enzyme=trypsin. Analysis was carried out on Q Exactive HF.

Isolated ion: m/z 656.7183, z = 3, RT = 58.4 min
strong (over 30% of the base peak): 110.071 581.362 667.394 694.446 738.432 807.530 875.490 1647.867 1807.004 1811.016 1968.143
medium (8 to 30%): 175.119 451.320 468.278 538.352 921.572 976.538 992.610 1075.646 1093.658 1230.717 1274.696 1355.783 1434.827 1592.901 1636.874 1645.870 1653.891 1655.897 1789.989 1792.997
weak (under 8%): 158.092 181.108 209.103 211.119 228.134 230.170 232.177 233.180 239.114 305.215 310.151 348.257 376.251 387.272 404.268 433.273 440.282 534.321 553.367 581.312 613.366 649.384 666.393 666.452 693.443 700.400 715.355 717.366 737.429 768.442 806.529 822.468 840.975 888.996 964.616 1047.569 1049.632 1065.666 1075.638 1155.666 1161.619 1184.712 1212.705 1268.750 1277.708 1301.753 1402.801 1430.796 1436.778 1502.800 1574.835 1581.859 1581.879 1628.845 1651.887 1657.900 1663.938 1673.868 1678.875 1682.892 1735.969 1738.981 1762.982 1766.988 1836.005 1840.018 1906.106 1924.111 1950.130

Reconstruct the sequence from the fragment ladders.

The precursor appears at m/z 656.7183 with charge 3+; its neutral mass is 1967.133 Da.

y-ion series, C-terminus onward, starting at 19.018 (water plus a proton):
y1 451.320: +432.302 = K(+304.21)
y2 538.352: +87.032 = S
y3 667.394: +129.042 = E
y4 738.432: +71.038 = A
y5 875.490: +137.058 = H
y6 976.538: +101.048 = T
y7 1047.569: +71.031 = A
y8 1161.619: +114.050 = N
y9 1274.696: +113.077 = L/I
Subtract the last y ion from the whole peptide (MH+): 693.44 = a gap of unknown composition

With a proton (1.007) as the starting point, the b ladder from the N-terminus reads:
b1 468.278: +467.271 = Y with the terminal +304.21
b2 581.362: +113.084 = L/I
b3 694.446: +113.084 = L/I
b4 807.530: +113.084 = L/I
b5 921.572: +114.042 = N
b6 992.610: +71.038 = A
b7 1093.658: +101.048 = T
b8 1230.717: +137.059 = H
b9 1301.753: +71.036 = A
b10 1430.796: +129.043 = E
Mass difference, last b ion to MH+ minus H2O: 519.33 = tentatively K(+304.21) + S, order unknown

The matching peptide is [+304.2071]-YLILNATHAESK[+304.2071]; 1967.134 Da is its calculated mass. The mass differences alone cannot distinguish L from I.

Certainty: very strong, 99%
Fragment matches:
* 1968.143 = p
* 110.071 = imm. H
* 694.446 = b3
* 738.432 = y4
* 875.490 = y5
* 667.394 = y3
* 581.362 = b2
* 807.530 = b4
* 1093.658 = b7
* 992.610 = b6
* 538.352 = y2
* 921.572 = b5
* 1075.646 = b7-H2O
* 468.278 = b1
* 1274.696 = y9
* 451.320 = y1
* 976.538 = y6
* 1230.717 = b8
* 209.103 = internal-HA
* 1301.753 = b9
* 228.134 = internal-LN
* 305.215 = cleaved tag
* 649.384 = y3-H2O
* 1430.796 = b10
* 1212.705 = b8-H2O
* 239.114 = internal-TH
* 1161.619 = y8
* 440.282 = a1
* 310.151 = internal-ATH
* 1047.569 = y7
* 581.312 = y8++
* 181.108 = internal-HA-CO
* 666.452 = a3
* 211.119 = internal-TH-CO
* 553.367 = a2
* 964.616 = a6
* 1402.801 = a10
* 1065.666 = a7